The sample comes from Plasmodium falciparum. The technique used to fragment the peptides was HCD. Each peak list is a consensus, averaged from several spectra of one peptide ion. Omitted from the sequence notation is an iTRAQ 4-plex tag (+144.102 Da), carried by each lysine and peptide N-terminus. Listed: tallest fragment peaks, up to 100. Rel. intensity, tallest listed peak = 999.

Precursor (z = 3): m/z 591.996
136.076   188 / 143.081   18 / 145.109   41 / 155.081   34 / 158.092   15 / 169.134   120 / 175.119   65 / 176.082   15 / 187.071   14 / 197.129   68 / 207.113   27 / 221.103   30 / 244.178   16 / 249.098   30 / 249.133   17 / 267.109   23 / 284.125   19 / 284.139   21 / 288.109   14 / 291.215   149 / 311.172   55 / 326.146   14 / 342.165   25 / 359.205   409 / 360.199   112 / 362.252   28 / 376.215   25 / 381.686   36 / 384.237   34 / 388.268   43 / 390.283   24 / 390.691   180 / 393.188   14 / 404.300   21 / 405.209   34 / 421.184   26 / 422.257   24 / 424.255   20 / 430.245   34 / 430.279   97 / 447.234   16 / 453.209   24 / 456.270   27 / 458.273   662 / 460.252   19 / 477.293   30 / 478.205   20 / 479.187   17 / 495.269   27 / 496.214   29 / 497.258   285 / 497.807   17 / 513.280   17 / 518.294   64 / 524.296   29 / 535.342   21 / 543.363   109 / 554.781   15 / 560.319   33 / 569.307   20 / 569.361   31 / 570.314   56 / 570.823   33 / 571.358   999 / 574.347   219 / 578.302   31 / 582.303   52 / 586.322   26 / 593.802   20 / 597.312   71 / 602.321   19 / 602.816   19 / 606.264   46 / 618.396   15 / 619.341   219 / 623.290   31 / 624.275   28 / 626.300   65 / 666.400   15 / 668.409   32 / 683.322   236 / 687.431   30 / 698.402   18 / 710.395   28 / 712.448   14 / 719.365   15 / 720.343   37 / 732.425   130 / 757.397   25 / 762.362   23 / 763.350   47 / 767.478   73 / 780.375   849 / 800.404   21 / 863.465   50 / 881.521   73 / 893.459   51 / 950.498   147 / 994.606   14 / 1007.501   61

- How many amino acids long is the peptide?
  Number of residues: 15.

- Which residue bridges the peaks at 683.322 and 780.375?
  For a gap of 97.053, the match is proline (P), with residue mass 97.053.

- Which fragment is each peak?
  {"y1": 175.119, "y3": 360.199, "y4": 497.258, "y4++": 249.133, "y5": 626.300, "y6": 683.322, "y6++": 342.165, "y7": 780.375, "y7++": 390.691, "y8": 893.459, "y8++": 447.234, "y9": 1007.501, "y11++": 602.321, "b1": 244.178, "b2": 359.205, "b3": 458.273, "b4": 571.358, "b5": 668.409, "b6": 767.478, "b7": 881.521, "b8": 994.606, "y1-NH3": 158.092, "y7-H2O": 762.362, "y7-NH3": 763.350, "y7-H2O++": 381.686, "y11-NH3++": 593.802, "y14-NH3++": 757.397, "a3": 430.279, "a4": 543.363, "precursor-NH3+++": 586.322, "int(PG)": 155.081, "int(PV-CO)": 169.134, "int(GE)": 187.071, "int(PV)": 197.129, "int(EH-H2O)": 249.098, "int(EH)": 267.109, "int(PGE)": 284.125, "int(PVN)": 311.172, "int(PGEH)": 421.184, "int(IPVN)": 424.255, "int(PGEHG)": 478.205, "int(PGEHGQ)": 606.264, "tag ion": 145.109, "y11++ 13C": 602.816}

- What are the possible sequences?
  VDVIPVNLPGEHGQR
ID confidence: 0.99

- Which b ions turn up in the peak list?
  b1, b2, b3, b4, b5, b6, b7 and b8.

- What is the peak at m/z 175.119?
  m/z 175.119 corresponds to y1, i.e. the last residue (R), charge 1+.